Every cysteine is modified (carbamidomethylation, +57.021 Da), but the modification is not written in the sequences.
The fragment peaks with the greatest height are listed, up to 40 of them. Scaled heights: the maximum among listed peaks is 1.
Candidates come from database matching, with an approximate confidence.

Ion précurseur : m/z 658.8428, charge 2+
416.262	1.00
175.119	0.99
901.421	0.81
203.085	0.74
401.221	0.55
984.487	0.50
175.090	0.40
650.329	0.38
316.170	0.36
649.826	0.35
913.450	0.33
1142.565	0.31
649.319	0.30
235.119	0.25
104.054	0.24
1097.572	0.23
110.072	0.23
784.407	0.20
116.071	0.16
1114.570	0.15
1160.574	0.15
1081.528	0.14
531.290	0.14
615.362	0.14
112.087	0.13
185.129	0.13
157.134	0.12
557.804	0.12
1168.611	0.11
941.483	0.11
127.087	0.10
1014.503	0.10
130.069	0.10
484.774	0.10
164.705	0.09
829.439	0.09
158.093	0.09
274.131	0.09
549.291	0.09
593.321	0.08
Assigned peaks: y(1) +R = 175.119; y(3) +LQ = 416.262; y(4) +D = 531.290; y(6)(2+) +NR = 401.221; y(9)(2+) +LAE = 557.804; y(10)(2+) +A = 593.321; b(2) +MA = 203.085; b(3) +L = 316.170; b(8) = 901.421; b(9) +L = 1014.503; b(10) +Q = 1142.565; y(1)-NH3 = 158.093; y(6)-NH3 = 784.407; y(7)-NH3 = 913.450; y(8)-NH3 = 984.487; y(9)-NH3 = 1097.572; y(9)-NH3(2+) = 549.291; y(10)-NH3 = 1168.611; a(2) = 175.090; a(10) = 1114.570; precursor-NH3(2+) = 650.329; int(AL-CO) = 157.134; int(AL) = 185.129; M immonium = 104.054; R-NH3 immonium = 112.087
Leading candidate: MALAENRDLQR
Est. probability: 0.99
Mods: none
Elemental formula: C53H93N19O18S
Monoisotopic mass: 1315.6667 Da
Share of listed intensity explained: 78%
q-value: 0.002
Source protein: Outer membrane protein OprM (oprM, A0A0S4KS28)
Residues: 65-75
Protein's organism: Candidatus Nitrospira
Observed mass: 1315.671 Da
Order not shown by the fragments: A4-E5, N6-R7

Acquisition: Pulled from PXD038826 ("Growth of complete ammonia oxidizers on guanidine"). The biological source of the sample is Candidatus Nitrospira inopinata. The sample was digested using trypsin. Mass spectrometer: Q Exactive HF. Fragmentation method: HCD.